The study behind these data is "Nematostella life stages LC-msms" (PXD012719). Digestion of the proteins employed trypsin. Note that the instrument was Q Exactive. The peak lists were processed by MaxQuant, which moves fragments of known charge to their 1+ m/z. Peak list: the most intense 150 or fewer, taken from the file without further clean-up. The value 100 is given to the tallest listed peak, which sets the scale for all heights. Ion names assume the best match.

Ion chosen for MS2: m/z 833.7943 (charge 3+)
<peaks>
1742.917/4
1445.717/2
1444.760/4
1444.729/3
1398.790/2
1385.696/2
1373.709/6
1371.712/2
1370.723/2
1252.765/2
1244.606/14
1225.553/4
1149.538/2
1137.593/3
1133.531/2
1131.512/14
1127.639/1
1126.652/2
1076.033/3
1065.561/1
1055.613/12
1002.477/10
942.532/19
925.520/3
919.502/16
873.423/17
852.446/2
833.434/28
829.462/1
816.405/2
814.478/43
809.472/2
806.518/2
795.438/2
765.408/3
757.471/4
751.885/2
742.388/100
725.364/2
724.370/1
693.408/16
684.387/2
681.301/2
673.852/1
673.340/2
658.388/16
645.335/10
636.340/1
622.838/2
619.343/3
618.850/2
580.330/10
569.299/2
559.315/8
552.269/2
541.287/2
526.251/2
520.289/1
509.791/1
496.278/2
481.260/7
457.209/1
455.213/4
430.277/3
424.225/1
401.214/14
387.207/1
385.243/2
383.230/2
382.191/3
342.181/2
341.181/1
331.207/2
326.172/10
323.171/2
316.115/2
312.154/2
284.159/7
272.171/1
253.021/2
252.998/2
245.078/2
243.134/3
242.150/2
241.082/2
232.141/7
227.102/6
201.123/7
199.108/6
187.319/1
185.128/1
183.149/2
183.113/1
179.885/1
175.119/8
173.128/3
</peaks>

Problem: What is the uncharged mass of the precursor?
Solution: Subtract 1.00728 from the m/z and multiply the result by 3: 2498.361 Da.

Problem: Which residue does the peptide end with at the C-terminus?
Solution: R, that is, arginine.

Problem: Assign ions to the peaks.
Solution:
175.12 y(1)
232.14 y(2)
331.21 y(3)
430.28 y(4)
559.32 y(5)
658.39 y(6)
814.48 y(8)
942.53 y(9)
1055.61 y(10)
1126.65 y(11)
1370.72 y(13)
382.19 b(3)
481.26 b(4)
580.33 b(5)
693.41 b(6)
919.50 b(8)
622.84 b(11) 2+
1373.71 b(12)
1444.76 b(13)
1742.92 b(16)
925.52 y(9)-NH3
619.34 y(12)-H2O 2+
316.12 internal-DEA
326.17 internal-PLD
455.21 internal-EPLD
526.25 internal-PLDEA
552.27 internal-PEPLD

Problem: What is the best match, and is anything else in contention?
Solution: MIHVVLPEPLDEALQGVVEVVGR, probability 99%